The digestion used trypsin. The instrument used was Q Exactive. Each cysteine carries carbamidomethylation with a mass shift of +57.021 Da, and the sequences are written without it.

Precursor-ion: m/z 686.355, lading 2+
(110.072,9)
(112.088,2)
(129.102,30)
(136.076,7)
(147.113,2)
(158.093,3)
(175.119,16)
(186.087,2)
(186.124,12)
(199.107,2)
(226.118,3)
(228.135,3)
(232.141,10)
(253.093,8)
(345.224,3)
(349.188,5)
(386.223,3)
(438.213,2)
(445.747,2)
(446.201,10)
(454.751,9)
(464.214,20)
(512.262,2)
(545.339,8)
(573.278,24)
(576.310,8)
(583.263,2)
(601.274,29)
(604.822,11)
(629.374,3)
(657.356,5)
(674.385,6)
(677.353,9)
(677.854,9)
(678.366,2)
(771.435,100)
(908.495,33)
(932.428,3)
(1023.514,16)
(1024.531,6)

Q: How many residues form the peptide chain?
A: The peptide has 12 residues.

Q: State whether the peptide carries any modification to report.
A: The answer is no.

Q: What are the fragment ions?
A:
175.119: y1 +R
232.141: y2 +G
345.224: y3 +L
545.339: y5 +SL
674.385: y6 +E
771.435: y7 +P
386.223: y7^2
908.495: y8 +H
454.751: y8^2
1023.514: y9 +D
512.262: y9^2
576.310: y10^2 +K
604.822: y11^2 +G
349.188: b3 +YGK
464.214: b4 +D
601.274: b5 +H
158.093: y1-NH3
657.356: y6-NH3
445.747: y8-H2O^2
446.201: b4-H2O
583.263: b5-H2O
573.278: a5
677.353: parent-H2O^2
186.124: GK internal
253.093: DH internal
110.072: H immonium
112.088: R-NH3 immonium
136.076: Y immonium
677.854: parent-H2O^2 13C

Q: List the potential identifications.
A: YGKDHPESLLGR, probability 99%

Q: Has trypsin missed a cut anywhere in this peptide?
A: The enzyme failed to cut after K3, giving a count of 1.

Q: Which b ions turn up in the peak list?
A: b3, b4 and b5.